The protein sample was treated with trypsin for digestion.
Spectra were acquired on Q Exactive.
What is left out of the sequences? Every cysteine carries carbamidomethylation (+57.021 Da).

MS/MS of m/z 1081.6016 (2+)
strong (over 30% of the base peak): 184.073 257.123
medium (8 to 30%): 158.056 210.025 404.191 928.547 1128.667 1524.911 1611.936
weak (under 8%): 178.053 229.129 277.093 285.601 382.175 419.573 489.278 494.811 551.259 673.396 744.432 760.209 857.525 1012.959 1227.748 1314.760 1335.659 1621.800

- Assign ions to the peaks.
  489.278 = y5 | 673.396 = y7 +AL | 744.432 = y8 +A | 857.525 = y9 +L | 928.547 = y10 +A | 1128.667 = y12 +SL | 1227.748 = y13 +V | 1314.760 = y14 +S | 1524.911 = y16 +PL | 1611.936 = y17 +S | 158.056 = b1 +[Carbamyl]-N | 257.123 = b2 +V | 404.191 = b3 +F | 551.259 = b4 +F | 229.129 = a2 | 382.175 = FFS internal

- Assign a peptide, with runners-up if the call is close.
  [Carbamyl]-NVFFSPLSVSLALAALSVGAR
ID confidence: fairly high, 90%